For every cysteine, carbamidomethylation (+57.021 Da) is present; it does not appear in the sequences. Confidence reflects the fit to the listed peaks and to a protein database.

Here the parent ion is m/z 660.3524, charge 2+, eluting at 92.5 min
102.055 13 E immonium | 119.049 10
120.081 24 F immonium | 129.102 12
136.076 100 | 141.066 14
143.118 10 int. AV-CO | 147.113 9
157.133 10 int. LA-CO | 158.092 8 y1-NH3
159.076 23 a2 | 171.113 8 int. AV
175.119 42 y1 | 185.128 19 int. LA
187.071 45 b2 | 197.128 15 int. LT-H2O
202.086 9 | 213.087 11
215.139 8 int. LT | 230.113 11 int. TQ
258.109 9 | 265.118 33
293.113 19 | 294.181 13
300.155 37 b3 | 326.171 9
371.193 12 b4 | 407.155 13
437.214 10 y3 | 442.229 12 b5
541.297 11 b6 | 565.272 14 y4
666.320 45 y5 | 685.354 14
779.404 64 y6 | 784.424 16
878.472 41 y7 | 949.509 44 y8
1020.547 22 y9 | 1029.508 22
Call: GELAAVLTQFDR 99%
Elemental formula: C58H94N16O19 | Monoisotopic mass: 1318.6881 Da | Bond coverage: 9 of 11 | Order not fixed by the main ion series: G1-E2, F10-D11
Another precursor seems to contribute: YENMVYDIFK/2 at m/z 661.31, with y1 = 147.11, b2 = 293.11, y2 = 294.18, b3 = 407.16, y5 = 685.35, y6 = 784.42, y8 = 1029.51

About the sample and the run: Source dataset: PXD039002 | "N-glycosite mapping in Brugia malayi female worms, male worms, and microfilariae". In terms of species, the sample is from Brugia malayi. Conditions of this sample: material: microfilariae; time: microfilariae; treatment: PNGase F deglycosylation in 18O water; extract: total tryptic peptides (no enrichment). Proteins were cut into peptides with trypsin. Tandem mass spectra were obtained on Q Exactive by means of HCD fragmentation.